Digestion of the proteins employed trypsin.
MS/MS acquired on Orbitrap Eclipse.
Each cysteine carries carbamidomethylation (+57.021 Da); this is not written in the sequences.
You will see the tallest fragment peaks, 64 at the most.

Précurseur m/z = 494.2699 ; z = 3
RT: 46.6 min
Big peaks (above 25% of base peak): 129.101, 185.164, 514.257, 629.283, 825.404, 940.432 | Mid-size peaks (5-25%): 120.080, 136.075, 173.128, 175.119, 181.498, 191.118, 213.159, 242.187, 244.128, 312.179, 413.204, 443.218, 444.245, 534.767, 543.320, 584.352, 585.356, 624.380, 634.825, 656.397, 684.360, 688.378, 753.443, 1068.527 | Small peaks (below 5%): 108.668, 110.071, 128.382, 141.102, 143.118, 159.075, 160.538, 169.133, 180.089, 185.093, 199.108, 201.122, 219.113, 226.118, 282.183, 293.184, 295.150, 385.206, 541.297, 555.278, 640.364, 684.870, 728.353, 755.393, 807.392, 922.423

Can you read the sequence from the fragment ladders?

Precursor m/z = 494.2699, charge = 3+, neutral mass = 1479.788 Da.

Beginning at water plus a proton (19.018), read the y ions from the C-terminus:
y1 175.119: +156.101 = R
y2 312.179: +137.060 = H
y3 443.218: +131.039 = M
y4 514.257: +71.039 = A
y5 629.283: +115.026 = D
y6 728.353: +99.070 = V
y7 825.404: +97.051 = P
y8 940.432: +115.028 = D
y9 1068.527: +128.095 = K
Between the last y ion and the whole peptide (MH+): 412.27 = residues left unassigned

b series | from N-terminus | start H+ (1.007):
b2 213.159: +212.152 = a gap that may be L/I + V (this step gives no order)
b? 656.397: +443.238 = residues left unassigned

From b 213.159, y 1068.527 and the neutral mass: 200.12 = a gap that may be L/I + S, or T + V (this step gives no order)

These singly charged ions give only part of the sequence: <gap 212.152><gap 200.12>KDPVDAMHR.

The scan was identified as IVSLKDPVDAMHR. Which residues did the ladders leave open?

212.152: IV, 212.152 by calculation
200.12: SL, 200.116 by calculation
Total: 1479.787 Da calculated, 1479.788 Da from the precursor.

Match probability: 99%
Peak labels: imm. H (110.071), internal-SL-CO (173.128), y1 (175.119), a2 (185.164), internal-SL (201.122), b2 (213.159), internal-LK (242.187), internal-KD (244.128), b3-H2O (282.183), y2-NH3 (295.150), y2 (312.179), y7^2 (413.204), y3 (443.218), internal-SLKD (444.245), y4 (514.257), y9^2 (534.767), y5 (629.283), y11^2 (634.825), b6 (656.397), y12^2 (684.360), y6 (728.353), y7-H2O (807.392), y7 (825.404), y8-H2O (922.423), y8 (940.432), y9 (1068.527)